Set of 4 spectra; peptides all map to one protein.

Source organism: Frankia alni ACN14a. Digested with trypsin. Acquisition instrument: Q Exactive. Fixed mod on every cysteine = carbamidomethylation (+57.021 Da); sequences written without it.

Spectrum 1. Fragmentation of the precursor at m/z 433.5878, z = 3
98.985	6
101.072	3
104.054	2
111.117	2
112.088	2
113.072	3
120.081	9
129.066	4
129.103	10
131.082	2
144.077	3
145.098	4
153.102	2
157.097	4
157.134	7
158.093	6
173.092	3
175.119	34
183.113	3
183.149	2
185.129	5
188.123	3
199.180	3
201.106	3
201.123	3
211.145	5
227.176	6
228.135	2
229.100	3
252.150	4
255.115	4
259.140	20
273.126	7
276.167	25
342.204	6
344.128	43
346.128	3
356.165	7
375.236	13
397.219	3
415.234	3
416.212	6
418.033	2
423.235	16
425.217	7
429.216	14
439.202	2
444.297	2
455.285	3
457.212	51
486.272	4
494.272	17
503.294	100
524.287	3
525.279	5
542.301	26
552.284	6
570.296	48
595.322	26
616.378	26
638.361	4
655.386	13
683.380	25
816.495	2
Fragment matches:
y1 +R	175.12
y2 +T	276.17
y3 +V	375.24
y3^2+	188.12
y5 +AG	503.29
y5^2+	252.15
y6 +L	616.38
b2 +LP	211.15
b4 +MD	457.21
b5 +I	570.30
b6 +L	683.38
y1-NH3	158.09
y2-NH3	259.14
y4-NH3	415.23
y5-NH3	486.27
b4-H2O	439.20
b5-H2O	552.28
a2	183.15
a4	429.22
a5	542.30
a6	655.39
internal-AG-CO	101.07
internal-AG	129.07
internal-GV-CO	129.10
internal-GV	157.10
internal-LA-CO	157.13
internal-VT-H2O	183.11
internal-LA	185.13
internal-IL-CO	199.18
internal-PM-CO	201.11
internal-VT	201.12
internal-IL	227.18
internal-AGV	228.14
internal-PM	229.10
internal-DIL	342.20
internal-PMD	344.13
internal-DILL	455.29
immonium M	104.05
immonium R-NH3	112.09
Best hit: LPMDILLAGVTR - near certain, 99%

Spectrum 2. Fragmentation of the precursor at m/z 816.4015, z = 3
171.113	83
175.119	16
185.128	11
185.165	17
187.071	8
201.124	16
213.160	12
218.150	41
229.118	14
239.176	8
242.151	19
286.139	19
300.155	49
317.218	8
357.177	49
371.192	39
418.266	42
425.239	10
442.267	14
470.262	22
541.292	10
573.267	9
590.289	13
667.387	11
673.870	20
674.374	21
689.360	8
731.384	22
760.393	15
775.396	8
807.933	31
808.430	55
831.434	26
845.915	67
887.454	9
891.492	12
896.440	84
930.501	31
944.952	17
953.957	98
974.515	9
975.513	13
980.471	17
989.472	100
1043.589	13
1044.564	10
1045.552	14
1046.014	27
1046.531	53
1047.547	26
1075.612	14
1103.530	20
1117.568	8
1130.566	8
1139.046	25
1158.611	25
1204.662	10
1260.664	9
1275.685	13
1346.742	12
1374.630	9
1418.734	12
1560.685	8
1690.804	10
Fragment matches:
y2 +AK	218.15
y3 +V	317.22
y4 +T	418.27
y8	891.49
y10 +AI	1075.61
y11 +E	1204.66
y12 +A	1275.69
y13 +A	1346.74
y13^2+	673.87
y14^2+ +D	731.38
y17^2+ +GGD	845.92
y18^2+ +T	896.44
y19^2+ +D	953.96
y20^2+ +A	989.47
y21^2+ +L	1046.01
y22^2+ +D	1103.53
y23^2+ +A	1139.05
b2 +AV	171.11
b3 +A	242.15
b4 +D	357.18
b5 +L	470.26
b6 +A	541.29
y2-NH3	201.12
y19-H2O^2+	944.95
y20-H2O^2+	980.47
a5	442.27
internal-LA	185.13
internal-AD	187.07
internal-DL	229.12
internal-VAD	286.14
internal-ADL	300.16
internal-ADLA	371.19
y13^2+ iso1	674.37
Best hit: AVADLADTGGDDAAEAIRTTDTVAK - near certain, 99%

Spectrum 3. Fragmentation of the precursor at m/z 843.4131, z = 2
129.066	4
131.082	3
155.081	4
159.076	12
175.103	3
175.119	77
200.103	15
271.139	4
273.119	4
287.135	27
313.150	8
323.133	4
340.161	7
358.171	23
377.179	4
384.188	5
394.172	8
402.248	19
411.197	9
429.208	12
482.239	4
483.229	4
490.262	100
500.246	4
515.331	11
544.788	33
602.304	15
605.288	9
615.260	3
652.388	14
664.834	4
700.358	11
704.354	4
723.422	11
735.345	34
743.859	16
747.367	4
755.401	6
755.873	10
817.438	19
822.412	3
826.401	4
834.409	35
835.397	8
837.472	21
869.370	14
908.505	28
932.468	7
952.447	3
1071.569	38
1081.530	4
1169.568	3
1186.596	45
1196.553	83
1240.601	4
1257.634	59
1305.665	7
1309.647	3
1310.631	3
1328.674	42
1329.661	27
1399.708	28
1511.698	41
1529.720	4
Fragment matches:
y1 +R	175.12
y3 +SD	377.18
y4 +L	490.26
y5 +D	605.29
y6 +V	704.35
y7 +L	817.44
y8 +D	932.47
y9^2+ +R	544.79
y10^2+ +D	602.30
y13^2+ +PGE	743.86
b2 +AG	129.07
b3 +A	200.10
b9	869.37
b11 +LV	1081.53
b12 +D	1196.55
b13 +L	1309.65
b15 +SD	1511.70
y2-NH3	273.12
y13-NH3^2+	735.35
prec-H2O^2+	834.41
internal-PG	155.08
Best hit: AGAPGEDRDLVDLSDR - very likely, 90%
Probable co-eluting peptide: SAQAAADYANAHLGGLR (2+, m/z 843.43): b2 159.08, b3 287.14, b4 358.17, y4 402.25, b5 429.21, b6 500.25, y5 515.33, y6 652.39, y7 723.42, y8 837.47, y9 908.51, y10 1071.57, y11 1186.60, y12 1257.63, y13 1328.67, y14 1399.71

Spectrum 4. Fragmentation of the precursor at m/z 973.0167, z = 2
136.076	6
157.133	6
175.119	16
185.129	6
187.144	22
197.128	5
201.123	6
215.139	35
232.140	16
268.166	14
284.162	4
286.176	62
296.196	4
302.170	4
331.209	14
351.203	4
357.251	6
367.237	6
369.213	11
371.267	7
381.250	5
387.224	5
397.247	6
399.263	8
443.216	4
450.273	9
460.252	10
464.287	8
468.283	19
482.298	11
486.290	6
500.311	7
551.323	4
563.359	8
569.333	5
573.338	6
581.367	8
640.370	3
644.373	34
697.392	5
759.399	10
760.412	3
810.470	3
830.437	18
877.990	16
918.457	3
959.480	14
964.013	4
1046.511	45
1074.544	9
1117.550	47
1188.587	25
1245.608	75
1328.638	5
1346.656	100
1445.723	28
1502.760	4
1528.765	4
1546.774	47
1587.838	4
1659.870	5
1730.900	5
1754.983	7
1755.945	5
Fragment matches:
y1 +R	175.12
y2 +G	232.14
y3 +V	331.21
y4 +E	460.25
y5 +L	573.34
y6 +A	644.37
y7 +D	759.40
y8 +A	830.44
y9 +E	959.48
y10 +S	1046.51
y11 +A	1117.55
y12 +A	1188.59
y13 +G	1245.61
y14 +T	1346.66
y15 +V	1445.72
y16 +T	1546.77
y17 +I	1659.87
y18 +A	1730.90
b2 +TI	215.14
b3 +A	286.18
b4 +I	399.26
b5 +T	500.31
y14-H2O	1328.64
y16-H2O	1528.77
b2-H2O	197.13
b3-H2O	268.17
b4-H2O	381.25
b5-H2O	482.30
b6-H2O	581.37
b9-H2O	810.47
a2	187.14
a4	371.27
prec-H2O^2+	964.01
internal-IA-CO	157.13
internal-IA	185.13
internal-TV	201.12
internal-TVT-H2O	284.16
internal-TVT	302.17
Best hit: TIAITVTGAASEADALEVGR - near certain, 99%

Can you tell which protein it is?
Arginine biosynthesis bifunctional protein ArgJ (argJ, Q0RFA7).

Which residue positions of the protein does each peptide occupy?
LPMDILLAGVTR (116-127), AVADLADTGGDDAAEAIRTTDTVAK (128-152), TIAITVTGAASEADALEVGR (267-286), AGAPGEDRDLVDLSDR (336-351).

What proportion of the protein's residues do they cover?
They account for 73 of the protein's 386 residues (19%).